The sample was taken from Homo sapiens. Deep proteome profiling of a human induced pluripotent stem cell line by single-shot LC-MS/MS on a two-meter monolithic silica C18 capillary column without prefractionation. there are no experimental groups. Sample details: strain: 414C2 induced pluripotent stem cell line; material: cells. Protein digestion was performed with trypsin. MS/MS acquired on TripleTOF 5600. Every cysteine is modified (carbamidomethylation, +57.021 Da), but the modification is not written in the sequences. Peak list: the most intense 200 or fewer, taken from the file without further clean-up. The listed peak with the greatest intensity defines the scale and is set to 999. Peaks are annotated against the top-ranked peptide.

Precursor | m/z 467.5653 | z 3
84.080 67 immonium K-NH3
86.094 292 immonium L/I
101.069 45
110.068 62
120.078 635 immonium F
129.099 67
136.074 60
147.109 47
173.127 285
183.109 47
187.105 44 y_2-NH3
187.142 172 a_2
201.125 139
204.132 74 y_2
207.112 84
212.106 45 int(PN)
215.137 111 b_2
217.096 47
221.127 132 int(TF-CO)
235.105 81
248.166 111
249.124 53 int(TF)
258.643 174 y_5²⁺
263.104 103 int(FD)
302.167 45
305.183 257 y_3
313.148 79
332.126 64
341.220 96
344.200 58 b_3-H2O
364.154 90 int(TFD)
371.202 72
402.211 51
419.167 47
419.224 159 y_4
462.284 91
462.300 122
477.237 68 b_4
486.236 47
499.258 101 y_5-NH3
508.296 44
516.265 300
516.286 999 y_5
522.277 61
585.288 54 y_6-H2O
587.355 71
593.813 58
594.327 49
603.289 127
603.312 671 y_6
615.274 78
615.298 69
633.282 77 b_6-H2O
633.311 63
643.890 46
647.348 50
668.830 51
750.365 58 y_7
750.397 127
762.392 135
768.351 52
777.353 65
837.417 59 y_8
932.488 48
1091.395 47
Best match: LTFDSSFSPNTGK
Chance of being right: 99%
Modifications: none; Theoretical neutral mass: 1399.6620 Da; Precursor mass error: +8.6 ppm; Explained intensity: 58%; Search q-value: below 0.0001; Protein match: Non-selective voltage-gated ion channel VDAC1 (VDAC1, P21796); Neutral mass: 1399.674 Da